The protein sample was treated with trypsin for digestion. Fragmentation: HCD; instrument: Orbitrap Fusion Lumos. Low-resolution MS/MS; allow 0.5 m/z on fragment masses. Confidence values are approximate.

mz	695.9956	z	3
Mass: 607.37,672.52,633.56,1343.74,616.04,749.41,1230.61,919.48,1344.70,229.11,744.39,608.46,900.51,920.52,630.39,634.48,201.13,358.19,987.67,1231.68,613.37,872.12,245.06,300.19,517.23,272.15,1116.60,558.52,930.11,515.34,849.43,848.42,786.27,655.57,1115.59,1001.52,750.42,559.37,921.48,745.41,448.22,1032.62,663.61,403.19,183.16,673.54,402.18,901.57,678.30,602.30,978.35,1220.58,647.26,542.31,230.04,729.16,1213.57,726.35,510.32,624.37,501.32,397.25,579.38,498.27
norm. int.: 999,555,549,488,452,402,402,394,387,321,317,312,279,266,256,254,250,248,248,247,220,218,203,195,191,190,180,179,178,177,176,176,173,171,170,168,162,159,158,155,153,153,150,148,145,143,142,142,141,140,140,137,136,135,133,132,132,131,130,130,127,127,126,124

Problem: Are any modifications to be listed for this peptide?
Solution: No, none to report.

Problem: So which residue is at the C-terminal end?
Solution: The residue is lysine (K).

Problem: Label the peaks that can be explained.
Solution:
y4	510.32
y5	607.37
y6	744.39
y8	900.51
y9	1001.52
y9++	501.32
y10	1115.59
y10++	558.52
y11	1230.61
y11++	616.04
y12	1343.74
y12++	672.52
y13++	729.16
y14++	786.27
y16++	872.12
b2	229.11
b6	630.39
y11-NH3	1213.57
b5-H2O	498.27
a2	201.13
a6	602.30
b7-NH3 or y6-H2O	726.35
y5 iso1	608.46
y6 iso1	745.41
y8 iso1	901.57
y11 iso1	1231.68
y12 iso1	1344.70

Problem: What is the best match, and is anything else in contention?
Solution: IDDGDNILDNTGVHPEAYK (0.99)

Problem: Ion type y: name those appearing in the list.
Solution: y4, y5, y6, y8, y9, y10, y11, y12, y13, y14 and y16.